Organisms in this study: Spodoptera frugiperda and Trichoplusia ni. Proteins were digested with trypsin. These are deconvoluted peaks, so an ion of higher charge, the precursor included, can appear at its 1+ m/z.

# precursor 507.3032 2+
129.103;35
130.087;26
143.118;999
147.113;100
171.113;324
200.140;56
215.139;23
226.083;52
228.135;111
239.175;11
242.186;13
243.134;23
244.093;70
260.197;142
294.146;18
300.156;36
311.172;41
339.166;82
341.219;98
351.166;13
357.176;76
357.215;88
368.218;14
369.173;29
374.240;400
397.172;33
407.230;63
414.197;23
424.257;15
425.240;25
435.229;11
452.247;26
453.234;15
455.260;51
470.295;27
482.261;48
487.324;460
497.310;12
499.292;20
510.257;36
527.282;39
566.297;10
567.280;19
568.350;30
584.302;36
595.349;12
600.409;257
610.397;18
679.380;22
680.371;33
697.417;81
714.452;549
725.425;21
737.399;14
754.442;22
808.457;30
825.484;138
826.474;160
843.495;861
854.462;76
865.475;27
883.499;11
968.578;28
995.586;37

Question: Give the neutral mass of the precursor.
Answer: M = (m/z − 1.00728) × 2 = 1012.592 Da.

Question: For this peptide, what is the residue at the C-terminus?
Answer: Lysine (K)

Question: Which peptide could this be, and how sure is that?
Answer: GLENLLNLK - 0.99

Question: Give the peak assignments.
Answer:
129.10: y1-H2O
130.09: y1-NH3
143.12: a2
147.11: y1
171.11: b2
200.14: NL-CO internal
215.14: LE-CO internal
226.08: EN-H2O internal
228.14: NL internal
242.19: y2-H2O
243.13: LE internal
244.09: EN internal
260.20: y2
300.16: b3
339.17: LEN-H2O internal
341.22: NLL internal
357.18: LEN internal
357.22: y3-NH3
374.24: y3
397.17: b4-NH3
414.20: b4
455.26: NLLN internal
470.30: y4-NH3
487.32: y4
499.29: a5
510.26: b5-NH3
527.28: b5
600.41: y5
714.45: y6
825.48: y7-H2O
826.47: y7-NH3
843.50: y7

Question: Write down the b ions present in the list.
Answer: b2, b3, b4 and b5.